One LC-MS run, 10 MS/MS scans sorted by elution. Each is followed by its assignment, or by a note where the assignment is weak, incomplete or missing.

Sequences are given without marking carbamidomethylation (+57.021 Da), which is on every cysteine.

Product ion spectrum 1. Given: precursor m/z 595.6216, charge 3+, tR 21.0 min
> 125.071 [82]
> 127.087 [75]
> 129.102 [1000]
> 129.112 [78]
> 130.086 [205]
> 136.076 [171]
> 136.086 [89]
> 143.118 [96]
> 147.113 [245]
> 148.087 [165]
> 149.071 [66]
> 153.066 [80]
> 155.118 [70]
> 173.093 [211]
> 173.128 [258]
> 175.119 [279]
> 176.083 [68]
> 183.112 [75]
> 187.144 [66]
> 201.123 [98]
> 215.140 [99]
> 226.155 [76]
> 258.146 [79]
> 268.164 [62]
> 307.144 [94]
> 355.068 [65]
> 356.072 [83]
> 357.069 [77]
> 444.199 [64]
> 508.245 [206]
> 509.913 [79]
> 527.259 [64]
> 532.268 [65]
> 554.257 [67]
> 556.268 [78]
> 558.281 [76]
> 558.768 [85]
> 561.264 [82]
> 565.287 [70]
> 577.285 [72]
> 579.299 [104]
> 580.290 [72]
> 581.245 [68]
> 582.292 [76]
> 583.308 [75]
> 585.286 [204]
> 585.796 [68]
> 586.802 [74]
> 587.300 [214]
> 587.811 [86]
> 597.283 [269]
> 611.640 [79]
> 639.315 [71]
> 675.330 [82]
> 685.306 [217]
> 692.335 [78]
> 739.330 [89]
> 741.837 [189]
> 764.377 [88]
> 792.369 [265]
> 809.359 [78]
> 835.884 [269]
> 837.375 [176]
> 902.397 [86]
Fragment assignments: 147.113 is y1, 307.144 is y2, 444.199 is y3, 685.306 is y11²⁺, 741.837 is y12²⁺, 792.369 is y13²⁺, 835.884 is y14²⁺, 201.123 is b2, 129.102 is y1-H2O, 130.086 is y1-NH3, 183.112 is b2-H2O, 582.292 is b11-NH3²⁺, 173.128 is a2
Ranking:
- LSTLTRPCPGPCHCK picked at isotope +1	almost certain
Matched intensity: 37%
Protein's organism: Homo sapiens

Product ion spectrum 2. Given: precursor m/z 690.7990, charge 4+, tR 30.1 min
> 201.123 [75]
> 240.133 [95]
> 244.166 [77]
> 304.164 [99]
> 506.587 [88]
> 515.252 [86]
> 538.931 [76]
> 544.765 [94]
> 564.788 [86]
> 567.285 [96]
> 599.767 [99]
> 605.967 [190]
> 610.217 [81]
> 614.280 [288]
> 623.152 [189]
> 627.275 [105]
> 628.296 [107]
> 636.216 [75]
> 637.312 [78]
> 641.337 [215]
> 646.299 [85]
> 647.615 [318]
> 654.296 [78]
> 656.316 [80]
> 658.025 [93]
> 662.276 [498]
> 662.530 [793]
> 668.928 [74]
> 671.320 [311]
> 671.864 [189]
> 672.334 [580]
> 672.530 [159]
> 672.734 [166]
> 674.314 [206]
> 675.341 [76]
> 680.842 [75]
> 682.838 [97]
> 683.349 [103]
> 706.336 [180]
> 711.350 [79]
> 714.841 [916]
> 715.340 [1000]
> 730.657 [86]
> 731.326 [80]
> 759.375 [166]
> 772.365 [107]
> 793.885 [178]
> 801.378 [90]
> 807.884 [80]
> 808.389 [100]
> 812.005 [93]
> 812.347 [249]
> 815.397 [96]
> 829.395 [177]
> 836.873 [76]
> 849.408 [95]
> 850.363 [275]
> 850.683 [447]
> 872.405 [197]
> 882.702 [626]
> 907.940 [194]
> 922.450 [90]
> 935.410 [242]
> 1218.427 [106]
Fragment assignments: 304.164 is y2, 544.765 is y8²⁺, 714.841 is y11²⁺, 772.365 is y12²⁺, 836.873 is y13²⁺, 872.405 is y14²⁺, 730.657 is y18³⁺, 812.005 is y20³⁺, 850.363 is y21³⁺, 882.702 is y22³⁺, 706.336 is y11-NH3²⁺, 715.340 is y11²⁺+i
Ranking:
- IPDEN[Deamidated]GHDHAEDPQDEQERIEER picked at isotope +1	highly likely
Matched intensity: 30%
Protein's organism: Homo sapiens

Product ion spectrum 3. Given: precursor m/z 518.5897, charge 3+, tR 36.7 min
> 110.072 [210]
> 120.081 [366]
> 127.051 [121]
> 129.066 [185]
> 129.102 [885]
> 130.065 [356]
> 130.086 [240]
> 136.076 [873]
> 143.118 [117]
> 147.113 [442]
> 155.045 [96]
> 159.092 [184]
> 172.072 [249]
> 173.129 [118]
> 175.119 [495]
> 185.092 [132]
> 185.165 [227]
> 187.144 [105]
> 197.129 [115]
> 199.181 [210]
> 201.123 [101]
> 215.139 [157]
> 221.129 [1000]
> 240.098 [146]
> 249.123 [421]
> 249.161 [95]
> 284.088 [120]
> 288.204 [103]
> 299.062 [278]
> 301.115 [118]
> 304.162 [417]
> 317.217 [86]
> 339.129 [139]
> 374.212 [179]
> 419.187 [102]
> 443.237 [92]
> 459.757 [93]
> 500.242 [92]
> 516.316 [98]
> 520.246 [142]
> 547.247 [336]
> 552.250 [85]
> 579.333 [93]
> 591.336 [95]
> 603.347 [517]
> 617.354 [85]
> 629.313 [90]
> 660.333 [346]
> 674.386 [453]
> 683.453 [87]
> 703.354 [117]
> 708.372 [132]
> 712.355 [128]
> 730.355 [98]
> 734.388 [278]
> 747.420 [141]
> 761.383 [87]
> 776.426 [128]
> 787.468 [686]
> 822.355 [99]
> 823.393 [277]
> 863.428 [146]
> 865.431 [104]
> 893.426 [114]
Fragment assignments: 175.119 is y1, 304.162 is y2, 419.187 is y3, 547.247 is y4, 660.333 is y5, 823.393 is y6, 443.237 is b4, 629.313 is b5, 730.355 is b6, 893.426 is b7, 712.355 is b6-H2O, 865.431 is a7, 136.076 is immonium Y, 159.092 is immonium W
Ranking:
- GRQTWTYLQDER picked at isotope +1	almost certain
Matched intensity: 25%
Protein's organism: Homo sapiens

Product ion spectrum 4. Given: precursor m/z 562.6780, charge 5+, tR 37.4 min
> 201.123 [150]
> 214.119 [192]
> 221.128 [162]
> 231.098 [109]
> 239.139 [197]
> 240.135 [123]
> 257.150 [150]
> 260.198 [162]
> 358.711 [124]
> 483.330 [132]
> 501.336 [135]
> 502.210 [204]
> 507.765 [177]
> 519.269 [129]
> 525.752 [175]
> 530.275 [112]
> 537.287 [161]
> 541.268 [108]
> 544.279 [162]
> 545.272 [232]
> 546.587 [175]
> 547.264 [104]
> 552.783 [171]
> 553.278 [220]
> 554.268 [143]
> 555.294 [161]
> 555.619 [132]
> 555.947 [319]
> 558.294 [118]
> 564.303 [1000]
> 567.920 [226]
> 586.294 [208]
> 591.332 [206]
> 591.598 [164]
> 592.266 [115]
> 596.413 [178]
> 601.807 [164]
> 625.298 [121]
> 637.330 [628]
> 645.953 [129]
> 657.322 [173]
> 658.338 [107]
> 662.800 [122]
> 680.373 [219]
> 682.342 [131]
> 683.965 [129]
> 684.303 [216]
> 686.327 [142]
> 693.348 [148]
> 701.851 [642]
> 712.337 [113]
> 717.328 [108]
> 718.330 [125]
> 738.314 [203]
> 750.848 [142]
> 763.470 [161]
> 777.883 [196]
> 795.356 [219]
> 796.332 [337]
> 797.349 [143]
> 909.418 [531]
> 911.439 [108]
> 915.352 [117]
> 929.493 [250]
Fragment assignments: 525.752 is y9²⁺, 718.330 is y12²⁺, 567.920 is y14³⁺, 591.598 is y15³⁺, 645.953 is y16³⁺, 683.965 is y17³⁺, 738.314 is y18³⁺, 483.330 is b5, 596.413 is b6, 541.268 is b14³⁺, 686.327 is y12-CH4SO²⁺, 684.303 is y17³⁺+i
Ranking:
- KAIIGLYNYAHEM[Oxidation]THGASDREYPR picked at isotope +1	more likely than not

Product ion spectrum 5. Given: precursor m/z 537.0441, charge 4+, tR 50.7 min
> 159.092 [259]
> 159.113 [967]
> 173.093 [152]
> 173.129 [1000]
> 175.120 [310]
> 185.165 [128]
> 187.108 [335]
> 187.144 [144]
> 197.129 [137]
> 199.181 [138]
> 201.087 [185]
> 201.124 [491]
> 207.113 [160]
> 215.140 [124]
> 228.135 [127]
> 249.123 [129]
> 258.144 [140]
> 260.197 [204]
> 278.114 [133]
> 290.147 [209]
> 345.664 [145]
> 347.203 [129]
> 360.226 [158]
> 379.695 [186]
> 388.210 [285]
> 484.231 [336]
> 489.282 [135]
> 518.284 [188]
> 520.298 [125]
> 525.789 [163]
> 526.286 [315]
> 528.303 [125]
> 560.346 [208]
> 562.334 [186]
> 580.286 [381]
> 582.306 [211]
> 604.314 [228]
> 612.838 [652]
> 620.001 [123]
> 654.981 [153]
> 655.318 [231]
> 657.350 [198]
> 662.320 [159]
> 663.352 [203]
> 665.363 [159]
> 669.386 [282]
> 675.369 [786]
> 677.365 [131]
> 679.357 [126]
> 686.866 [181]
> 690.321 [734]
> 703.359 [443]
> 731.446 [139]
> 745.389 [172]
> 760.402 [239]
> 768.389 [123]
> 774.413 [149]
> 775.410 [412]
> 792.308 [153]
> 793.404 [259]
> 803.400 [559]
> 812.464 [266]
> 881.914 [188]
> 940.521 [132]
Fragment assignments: 360.226 is y3, 560.346 is y5, 675.369 is y6, 582.306 is y16³⁺, 201.124 is b2, 258.144 is b5²⁺, 528.303 is b10²⁺, 657.350 is b12²⁺, 173.129 is a2
Ranking:
- SIKADDKLIAEEGVDSLNVK picked at isotope +1	more likely than not

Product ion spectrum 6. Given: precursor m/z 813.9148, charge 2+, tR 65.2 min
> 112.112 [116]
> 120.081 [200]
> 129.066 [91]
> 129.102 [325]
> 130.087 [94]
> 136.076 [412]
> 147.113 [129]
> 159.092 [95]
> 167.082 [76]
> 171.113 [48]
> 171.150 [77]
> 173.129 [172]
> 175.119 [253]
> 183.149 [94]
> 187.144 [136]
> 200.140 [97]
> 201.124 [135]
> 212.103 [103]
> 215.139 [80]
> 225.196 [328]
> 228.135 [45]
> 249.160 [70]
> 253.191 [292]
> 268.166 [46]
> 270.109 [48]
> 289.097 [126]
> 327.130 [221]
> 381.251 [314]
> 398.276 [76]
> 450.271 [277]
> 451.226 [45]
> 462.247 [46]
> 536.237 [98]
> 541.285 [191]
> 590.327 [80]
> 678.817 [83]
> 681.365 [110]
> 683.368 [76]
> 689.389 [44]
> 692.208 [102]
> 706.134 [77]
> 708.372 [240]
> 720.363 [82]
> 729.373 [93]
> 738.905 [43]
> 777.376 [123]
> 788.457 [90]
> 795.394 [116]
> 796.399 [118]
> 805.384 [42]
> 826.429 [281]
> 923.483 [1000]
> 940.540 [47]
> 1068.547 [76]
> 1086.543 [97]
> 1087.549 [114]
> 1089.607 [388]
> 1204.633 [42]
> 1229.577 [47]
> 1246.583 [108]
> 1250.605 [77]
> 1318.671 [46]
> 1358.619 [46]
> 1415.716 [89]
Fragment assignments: 147.113 is y1, 729.373 is y7, 826.429 is y8, 923.483 is y9, 462.247 is y9²⁺, 1086.543 is y10, 1246.583 is y11, 253.191 is b2, 381.251 is b3, 541.285 is b4, 129.102 is y1-H2O, 130.087 is y1-NH3, 1068.547 is y10-H2O, 678.817 is y12-H2O²⁺, 112.112 is a1, 225.196 is a2, 805.384 is prec-NH3²⁺, 171.113 is internal AV, 289.097 is internal QC, 536.237 is internal PPPED, 136.076 is immonium Y, 1087.549 is y10+i
Ranking:
- [Delta:H(2)C(2)]-LLQCYPPPEDAAVK	highly likely
Matched intensity: 49%

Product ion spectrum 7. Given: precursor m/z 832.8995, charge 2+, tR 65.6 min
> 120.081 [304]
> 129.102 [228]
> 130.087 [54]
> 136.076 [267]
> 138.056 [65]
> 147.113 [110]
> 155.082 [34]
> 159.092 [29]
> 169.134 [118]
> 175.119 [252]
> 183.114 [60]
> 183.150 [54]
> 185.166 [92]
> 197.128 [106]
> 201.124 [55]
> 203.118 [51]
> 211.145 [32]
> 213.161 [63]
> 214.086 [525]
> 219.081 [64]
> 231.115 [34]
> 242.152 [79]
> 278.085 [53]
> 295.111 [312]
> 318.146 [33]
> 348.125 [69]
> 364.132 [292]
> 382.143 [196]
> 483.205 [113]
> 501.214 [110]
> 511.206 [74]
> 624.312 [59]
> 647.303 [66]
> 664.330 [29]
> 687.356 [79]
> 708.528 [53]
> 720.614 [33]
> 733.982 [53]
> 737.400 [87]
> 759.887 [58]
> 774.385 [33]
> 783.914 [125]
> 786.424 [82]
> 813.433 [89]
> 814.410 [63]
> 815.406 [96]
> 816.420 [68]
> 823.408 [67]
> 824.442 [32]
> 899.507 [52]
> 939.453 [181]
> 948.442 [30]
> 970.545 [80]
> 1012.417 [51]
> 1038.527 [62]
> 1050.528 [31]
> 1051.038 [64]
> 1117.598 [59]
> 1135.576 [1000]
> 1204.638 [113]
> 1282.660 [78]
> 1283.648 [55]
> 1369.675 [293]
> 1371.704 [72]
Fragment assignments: 175.119 is y1, 624.312 is y5, 737.400 is y6, 939.453 is y8, 1038.527 is y9, 1135.576 is y10, 1369.675 is y12, 295.111 is b2, 382.143 is b3, 231.115 is b2-CH4SO, 318.146 is b3-CH4SO, 364.132 is b3-H2O, 511.206 is b4-H2O, 169.134 is internal PV-CO, 183.114 is internal IS-H2O, 197.128 is internal PV, 201.124 is internal IS, 120.081 is immonium F, 136.076 is immonium Y
Ranking:
- FM[Oxidation]SFPVSDISQAYR picked at isotope +1	almost certain
Matched intensity: 52%

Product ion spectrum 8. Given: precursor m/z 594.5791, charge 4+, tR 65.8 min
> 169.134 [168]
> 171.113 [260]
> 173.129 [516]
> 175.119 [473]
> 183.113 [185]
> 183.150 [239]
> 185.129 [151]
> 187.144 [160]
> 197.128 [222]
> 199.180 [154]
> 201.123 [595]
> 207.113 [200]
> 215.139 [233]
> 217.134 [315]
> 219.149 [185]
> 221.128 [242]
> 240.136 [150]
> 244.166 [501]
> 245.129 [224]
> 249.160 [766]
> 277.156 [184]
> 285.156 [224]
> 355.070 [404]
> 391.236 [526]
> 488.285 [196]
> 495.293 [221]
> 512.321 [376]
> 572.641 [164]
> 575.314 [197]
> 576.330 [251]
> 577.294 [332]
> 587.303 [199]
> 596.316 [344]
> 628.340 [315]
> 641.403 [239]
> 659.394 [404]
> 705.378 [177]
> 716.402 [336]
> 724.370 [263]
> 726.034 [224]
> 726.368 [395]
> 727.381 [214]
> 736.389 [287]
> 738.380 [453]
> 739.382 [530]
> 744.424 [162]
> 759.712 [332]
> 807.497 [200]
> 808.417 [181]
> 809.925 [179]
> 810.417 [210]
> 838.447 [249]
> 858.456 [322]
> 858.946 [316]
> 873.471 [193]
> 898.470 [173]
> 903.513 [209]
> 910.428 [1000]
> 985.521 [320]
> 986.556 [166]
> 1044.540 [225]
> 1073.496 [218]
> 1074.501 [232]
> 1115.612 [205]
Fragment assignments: 244.166 is y2, 391.236 is y3, 488.285 is y4, 873.471 is y7, 986.556 is y8, 1115.612 is y9, 736.389 is y12²⁺, 809.925 is y13²⁺, 858.456 is y14²⁺, 572.641 is y14³⁺, 512.321 is b5, 659.394 is b6, 903.513 is b8, 727.381 is y12-H2O²⁺, 495.293 is b5-NH3, 285.156 is internal VGQ
Ranking:
- KVVGQFPFQDIELEKQPFPK picked at isotope +1	almost certain
Matched intensity: 24%

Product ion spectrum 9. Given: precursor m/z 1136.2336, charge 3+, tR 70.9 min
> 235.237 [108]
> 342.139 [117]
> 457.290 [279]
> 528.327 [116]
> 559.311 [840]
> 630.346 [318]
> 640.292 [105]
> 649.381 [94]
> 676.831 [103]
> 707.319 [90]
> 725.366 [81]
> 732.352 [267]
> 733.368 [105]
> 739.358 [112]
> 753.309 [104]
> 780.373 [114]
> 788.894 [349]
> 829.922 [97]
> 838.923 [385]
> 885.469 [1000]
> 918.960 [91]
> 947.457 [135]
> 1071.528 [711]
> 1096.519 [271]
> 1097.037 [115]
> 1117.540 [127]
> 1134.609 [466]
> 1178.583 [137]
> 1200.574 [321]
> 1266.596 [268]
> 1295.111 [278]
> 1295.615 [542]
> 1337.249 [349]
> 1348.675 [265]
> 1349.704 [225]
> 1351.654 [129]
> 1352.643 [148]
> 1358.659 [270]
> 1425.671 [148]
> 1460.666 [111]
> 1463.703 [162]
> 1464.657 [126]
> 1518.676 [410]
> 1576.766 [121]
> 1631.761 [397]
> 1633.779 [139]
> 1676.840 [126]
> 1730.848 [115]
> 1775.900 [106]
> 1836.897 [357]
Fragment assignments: 559.311 is y5, 630.346 is y6, 885.469 is y9, 1071.528 is y11, 1200.574 is y12, 1358.659 is y14, 1518.676 is y15, 1631.761 is y16, 1730.848 is y17, 947.457 is b9, 1463.703 is b14, 732.352 is b14²⁺, 1576.766 is b15, 788.894 is b15²⁺, 780.373 is b15-NH3²⁺, 829.922 is b16-NH3²⁺
Ranking:
- VGVYNNKGDGPFSQIVVICSAEGEPSAAPTDVK picked at isotope +1	highly likely
Matched intensity: 47%
Protein's organism: Homo sapiens

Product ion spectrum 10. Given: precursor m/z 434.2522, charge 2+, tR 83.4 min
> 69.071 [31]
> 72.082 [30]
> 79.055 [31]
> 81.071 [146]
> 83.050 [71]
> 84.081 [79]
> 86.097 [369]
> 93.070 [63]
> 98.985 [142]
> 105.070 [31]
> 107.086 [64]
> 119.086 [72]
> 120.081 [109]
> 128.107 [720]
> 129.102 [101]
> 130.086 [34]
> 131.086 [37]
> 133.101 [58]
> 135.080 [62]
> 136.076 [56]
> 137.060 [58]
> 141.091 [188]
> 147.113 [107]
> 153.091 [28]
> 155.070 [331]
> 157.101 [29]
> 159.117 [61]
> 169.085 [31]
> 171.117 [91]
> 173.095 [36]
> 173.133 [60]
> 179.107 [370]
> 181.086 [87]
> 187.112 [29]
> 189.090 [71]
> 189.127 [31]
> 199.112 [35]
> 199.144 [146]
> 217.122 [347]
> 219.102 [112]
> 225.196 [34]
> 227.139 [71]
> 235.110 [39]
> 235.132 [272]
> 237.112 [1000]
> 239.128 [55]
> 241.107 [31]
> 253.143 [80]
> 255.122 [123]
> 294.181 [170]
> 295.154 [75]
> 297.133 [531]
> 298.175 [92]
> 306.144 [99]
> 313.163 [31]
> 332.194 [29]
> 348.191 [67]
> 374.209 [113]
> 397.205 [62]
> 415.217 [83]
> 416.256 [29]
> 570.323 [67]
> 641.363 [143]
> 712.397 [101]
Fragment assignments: 147.113 is y1, 294.181 is y2, 570.323 is y4, 641.363 is y5, 712.397 is y6, 227.139 is b2, 298.175 is b3, 129.102 is y1-H2O, 130.086 is y1-NH3, 348.191 is y6-NH3²⁺, 128.107 is a1, 199.144 is a2, 306.144 is internal AAY, 84.081 is immonium K-NH3, 86.097 is immonium L/I, 120.081 is immonium F, 136.076 is immonium Y
Ranking:
- [Acetyl]-IAAYLFK	more likely than not

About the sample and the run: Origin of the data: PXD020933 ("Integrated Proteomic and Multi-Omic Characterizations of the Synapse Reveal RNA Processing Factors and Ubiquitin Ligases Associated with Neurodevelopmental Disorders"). The study's record names Homo sapiens and Mus musculus. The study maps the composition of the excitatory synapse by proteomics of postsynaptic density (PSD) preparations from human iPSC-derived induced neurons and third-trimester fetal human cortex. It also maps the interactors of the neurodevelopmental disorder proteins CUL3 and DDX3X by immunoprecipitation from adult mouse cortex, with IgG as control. Recorded for this sample: strain: hiPSC-derived induced neurons; material: induced neurons; time: 3 weeks; extract: postsynaptic density fraction. enzyme=trypsin. Run on Q Exactive, fragmented with HCD.